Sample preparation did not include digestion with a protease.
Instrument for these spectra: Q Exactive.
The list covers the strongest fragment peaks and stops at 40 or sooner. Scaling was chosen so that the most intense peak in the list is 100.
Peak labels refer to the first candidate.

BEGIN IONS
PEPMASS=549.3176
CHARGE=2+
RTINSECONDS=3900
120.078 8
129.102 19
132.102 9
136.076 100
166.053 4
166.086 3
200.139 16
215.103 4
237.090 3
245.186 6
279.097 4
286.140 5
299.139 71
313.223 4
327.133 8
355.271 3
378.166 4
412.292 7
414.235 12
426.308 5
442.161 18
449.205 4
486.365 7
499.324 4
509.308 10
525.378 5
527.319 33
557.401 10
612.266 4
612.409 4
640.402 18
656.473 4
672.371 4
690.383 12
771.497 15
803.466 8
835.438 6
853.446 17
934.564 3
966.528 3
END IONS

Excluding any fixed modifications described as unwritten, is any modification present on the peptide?
No modification to report.

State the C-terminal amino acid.
Leucine or isoleucine (L/I).

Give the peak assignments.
{"y1 +I": 132.102, "y2 +L": 245.186, "y4 +KI": 486.365, "y5 +A": 557.401, "y6 +V": 656.473, "y7 +D": 771.497, "y8 +Y": 934.564, "b2 +YY": 327.133, "b3 +D": 442.161, "b5 +VA": 612.266, "b7 +KI": 853.446, "b8 +L": 966.528, "b7-H2O": 835.438, "a2": 299.139, "internal-AK": 200.139, "internal-DV": 215.103, "internal-YD": 279.097, "internal-DVA": 286.140, "internal-AKI": 313.223, "internal-KIL": 355.271, "internal-YDV": 378.166, "internal-VAKI": 412.292, "internal-DVAK": 414.235, "internal-AKIL": 426.308, "internal-YDVA": 449.205, "imm. Y": 136.076}

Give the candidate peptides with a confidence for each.
1) YYDVAKILI - 99%

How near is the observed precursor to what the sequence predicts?
The computed m/z is 549.3157; the error is therefore +3.5 ppm.